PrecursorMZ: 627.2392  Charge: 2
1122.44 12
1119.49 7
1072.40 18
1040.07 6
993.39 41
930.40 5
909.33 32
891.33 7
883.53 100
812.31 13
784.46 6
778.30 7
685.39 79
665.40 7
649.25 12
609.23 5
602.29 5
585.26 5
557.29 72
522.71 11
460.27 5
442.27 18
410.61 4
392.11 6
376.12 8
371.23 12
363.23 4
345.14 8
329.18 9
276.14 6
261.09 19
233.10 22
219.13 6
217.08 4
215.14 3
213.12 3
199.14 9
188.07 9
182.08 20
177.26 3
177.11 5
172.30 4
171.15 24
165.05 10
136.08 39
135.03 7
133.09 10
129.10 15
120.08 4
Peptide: MEDEM[+15.9949]KEYY 0.99
Mods: oxidation on M5; Calculated monoisotopic mass: 1252.4628 Da; Explained intensity: 32%; Protein: Tudor domain-containing protein 7 (TDRD7, Q8NHU6); Protein positions: 494-502; Order not shown by the fragments: E4-M5, K6-E7
Explained peaks: y7 = 993.39; imm. Y = 136.08; b7 = 909.33; a2 = 233.10; y1 = 182.08; b2 = 261.09; b8 = 1072.40; y8 = 1122.44; y2 = 345.14; b3 = 376.12; b7-H2O = 891.33; int DEM[+15.9949] = 392.11; y4 = 602.29; y4-NH3 = 585.26

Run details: This one is from Homo sapiens. Experimental condition: material: primary tumor tissue (large intestine); clinical group: colorectal adenocarcinoma; extract: HLA class I peptides (W6/32 immunoprecipitation). Digestion protocol: none (no protease). Mass spectrometer: Orbitrap Ascend.